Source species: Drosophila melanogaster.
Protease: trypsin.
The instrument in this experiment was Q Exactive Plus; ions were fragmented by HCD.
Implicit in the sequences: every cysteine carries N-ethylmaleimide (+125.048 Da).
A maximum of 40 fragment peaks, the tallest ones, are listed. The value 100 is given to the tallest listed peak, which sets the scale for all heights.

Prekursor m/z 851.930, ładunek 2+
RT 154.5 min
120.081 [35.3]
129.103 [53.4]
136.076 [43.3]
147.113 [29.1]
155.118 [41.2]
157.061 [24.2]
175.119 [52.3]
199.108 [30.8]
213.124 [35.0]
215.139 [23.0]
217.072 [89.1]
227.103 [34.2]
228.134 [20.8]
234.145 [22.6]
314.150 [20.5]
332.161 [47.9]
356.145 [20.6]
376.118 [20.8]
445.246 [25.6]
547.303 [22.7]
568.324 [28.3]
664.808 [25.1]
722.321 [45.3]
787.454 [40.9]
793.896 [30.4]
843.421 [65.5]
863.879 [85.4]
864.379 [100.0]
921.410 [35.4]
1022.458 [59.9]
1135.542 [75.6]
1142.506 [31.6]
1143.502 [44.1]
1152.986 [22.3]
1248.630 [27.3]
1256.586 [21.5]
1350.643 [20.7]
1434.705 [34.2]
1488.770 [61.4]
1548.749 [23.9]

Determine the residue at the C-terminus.
That is arginine (R).

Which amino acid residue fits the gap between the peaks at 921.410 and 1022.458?
The difference is 101.048, which corresponds to threonine (T), residue mass 101.048.

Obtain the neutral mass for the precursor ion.
1701.845 Da; that is (m/z − 1.00728) times 2.

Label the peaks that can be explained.
- 175.119: y1 +R
- 547.303: y4 +MQI
- 921.410: y8
- 1022.458: y9 +T
- 1135.542: y10 +L
- 1248.630: y11 +I
- 1434.705: y12 +W
- 1548.749: y13 +N
- 155.118: b1 +[Delta:H(2)C(2)]-K
- 568.324: b4 +NWI
- 843.421: p-NH3++

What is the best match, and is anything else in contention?
[Delta:H(2)C(2)]-KNWILTGSDDMQIR (confidence 85%)

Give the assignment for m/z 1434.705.
m/z 1434.705 represents y12, namely the last 12 residues (WILTGSDDMQIR), charge 1+.